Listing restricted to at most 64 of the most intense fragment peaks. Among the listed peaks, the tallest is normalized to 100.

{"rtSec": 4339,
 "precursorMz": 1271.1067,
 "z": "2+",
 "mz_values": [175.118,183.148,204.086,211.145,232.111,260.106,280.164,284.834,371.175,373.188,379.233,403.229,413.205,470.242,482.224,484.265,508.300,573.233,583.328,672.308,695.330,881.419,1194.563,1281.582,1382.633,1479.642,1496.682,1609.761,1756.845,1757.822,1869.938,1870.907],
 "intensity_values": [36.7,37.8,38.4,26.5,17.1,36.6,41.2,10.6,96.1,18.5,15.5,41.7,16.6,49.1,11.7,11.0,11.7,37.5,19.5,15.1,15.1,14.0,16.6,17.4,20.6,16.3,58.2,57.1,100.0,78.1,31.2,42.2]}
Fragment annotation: 175.118 (y1+), 183.148 (int(PL-CO)), 211.145 (int(PL)), 232.111 (int(C(cam)V-CO)), 260.106 (int(C(cam)V)), 371.175 (int(PLC(cam))), 373.188 (int(LC(cam)V)), 403.229 (y3+), 413.205 (b4+), 470.242 (int(PLC(cam)V)), 573.233 (b5+), 583.328 (int(PLC(cam)VL)), 672.308 (b6+), 695.330 (y5+), 881.419 (y6+), 1194.563 (y9+), 1281.582 (y10+), 1382.633 (y11+), 1479.642 (y12-NH3+), 1496.682 (y12+), 1609.761 (y13+), 1756.845 (y14+), 1869.938 (y15+)
ID: SDPLC(cam)VLFLNTSGQQWYEVER
Confidence: very high
Modified residues: carbamidomethylation on C5
Theoretical neutral mass: 2540.2006 Da
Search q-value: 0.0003
Source protein: Copine-3 (CPNE3, O75131)
Organism: Homo sapiens
Observed mass: 2540.199 Da
Order taken from the database: S1-L4, G13-Q15, Y17-E18, V19-E20

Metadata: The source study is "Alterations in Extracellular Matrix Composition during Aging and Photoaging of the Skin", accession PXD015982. The biological source of the sample is Homo sapiens. Experimental condition: material: skin, inner arm (sun-protected); extract: cellular fraction (NaCl/CHAPS). Peptides were generated by digestion with trypsin. The mass spectrometer used for acquisition was LTQ Orbitrap Velos.